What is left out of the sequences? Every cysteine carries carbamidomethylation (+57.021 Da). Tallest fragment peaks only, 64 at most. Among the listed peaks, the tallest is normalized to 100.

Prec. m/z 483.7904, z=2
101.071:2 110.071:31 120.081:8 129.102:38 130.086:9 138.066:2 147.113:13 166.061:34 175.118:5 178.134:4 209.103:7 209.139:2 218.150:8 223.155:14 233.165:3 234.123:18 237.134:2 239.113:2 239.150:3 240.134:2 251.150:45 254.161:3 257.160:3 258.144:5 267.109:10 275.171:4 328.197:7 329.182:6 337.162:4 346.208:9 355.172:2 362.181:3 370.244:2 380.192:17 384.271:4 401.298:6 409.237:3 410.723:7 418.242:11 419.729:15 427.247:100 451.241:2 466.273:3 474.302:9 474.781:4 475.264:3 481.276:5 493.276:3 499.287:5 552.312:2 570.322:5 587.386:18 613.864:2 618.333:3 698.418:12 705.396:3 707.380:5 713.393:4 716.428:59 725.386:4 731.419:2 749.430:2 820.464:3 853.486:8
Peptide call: IHELKQAK
Conf.: 99%
Modifications: none
Theoretical neutral mass: 965.5658 Da
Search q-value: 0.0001
Protein's organism: Homo sapiens
Order not shown by the fragments: none
Identified fragments: imm(Q) (101.071), imm(H) (110.071), y1-H2O (129.102), y1-NH3 (130.086), y1 (147.113), y2 (218.150), a2 (223.155), int HE-CO (239.113), b2 (251.150), int KQ (257.160), int HE (267.109), y3-H2O (328.197), y3-NH3 (329.182), y3 (346.208), b3-H2O (362.181), int LKQ (370.244), b3 (380.192), y7-H2O^2 (418.242), y7^2 (427.247), y4 (474.302), precursor-H2O^2 (474.781), b4-H2O (475.264), b4 (493.276), int ELKQ (499.287), y5 (587.386), y6-H2O (698.418), y6 (716.428), b6-H2O (731.419), b6 (749.430), b7 (820.464), y7 (853.486)

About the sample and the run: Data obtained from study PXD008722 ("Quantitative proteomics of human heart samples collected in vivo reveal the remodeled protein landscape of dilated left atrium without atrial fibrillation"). Species of origin: Homo sapiens. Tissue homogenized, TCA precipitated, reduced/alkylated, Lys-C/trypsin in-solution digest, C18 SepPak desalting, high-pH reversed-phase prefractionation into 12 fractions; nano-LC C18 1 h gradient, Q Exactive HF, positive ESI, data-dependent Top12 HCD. The sample: material: right atrium biopsy; clinical group: mitral valve regurgitation; fraction: 9. The protease used was trypsin. These are HCD spectra.